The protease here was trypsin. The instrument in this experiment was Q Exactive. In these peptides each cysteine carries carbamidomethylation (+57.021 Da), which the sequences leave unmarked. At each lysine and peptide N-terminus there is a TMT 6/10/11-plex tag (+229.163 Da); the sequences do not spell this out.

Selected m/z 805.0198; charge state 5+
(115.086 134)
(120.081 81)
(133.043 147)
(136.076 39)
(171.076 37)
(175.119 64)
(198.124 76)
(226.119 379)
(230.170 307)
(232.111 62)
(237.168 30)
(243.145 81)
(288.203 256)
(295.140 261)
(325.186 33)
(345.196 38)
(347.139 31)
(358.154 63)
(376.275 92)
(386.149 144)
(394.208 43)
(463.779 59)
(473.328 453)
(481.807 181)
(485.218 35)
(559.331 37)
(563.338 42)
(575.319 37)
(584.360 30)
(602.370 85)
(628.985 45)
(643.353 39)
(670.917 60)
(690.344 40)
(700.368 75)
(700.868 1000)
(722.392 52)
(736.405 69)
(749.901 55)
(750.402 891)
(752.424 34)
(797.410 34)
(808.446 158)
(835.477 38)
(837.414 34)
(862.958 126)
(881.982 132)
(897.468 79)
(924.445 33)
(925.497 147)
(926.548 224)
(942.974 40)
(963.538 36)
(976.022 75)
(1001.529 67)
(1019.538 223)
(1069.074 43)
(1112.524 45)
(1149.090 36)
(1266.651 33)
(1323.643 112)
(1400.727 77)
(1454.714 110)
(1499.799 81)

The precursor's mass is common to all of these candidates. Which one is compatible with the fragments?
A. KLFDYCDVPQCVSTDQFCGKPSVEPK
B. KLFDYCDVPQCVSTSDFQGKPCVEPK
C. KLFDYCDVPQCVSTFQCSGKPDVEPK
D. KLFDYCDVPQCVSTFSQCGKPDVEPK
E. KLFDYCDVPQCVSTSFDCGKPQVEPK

Answer E: KLFDYCDVPQCVSTSFDCGKPQVEPK. A count of matched b and y ions gives 18 for A, 19 for B, 18 for C, 19 for D and 23 for E.

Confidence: 98%
Annotated peaks:
- y1+, 376.275
- y2+, 473.328
- y2++, 237.168
- y3+, 602.370
- y6+, 926.548
- y6++, 463.779
- y8++, 670.917
- y10++, 808.446
- y11++, 881.982
- y12++, 925.497
- y13++, 976.022
- y14++, 1019.538
- y15++, 1069.074
- y16++, 1149.090
- b4++, 481.807
- b5++, 563.338
- b6++, 643.353
- b7+, 1400.727
- b7++, 700.868
- b8+, 1499.799
- b8++, 750.402
- b10++, 862.958
- b11++, 942.974
- y3-H2O+, 584.360
- int PQ-CO, 198.124
- int PQ, 226.119
- int VPQ, 325.186
- int CVS, 347.139
- int PQC, 386.149
- int VPQC, 485.218
- int CGK, 575.319
- int DCGK, 690.344
- F immonium, 120.081
- C(cam) immonium, 133.043
- Y immonium, 136.076
- tag ion, 230.170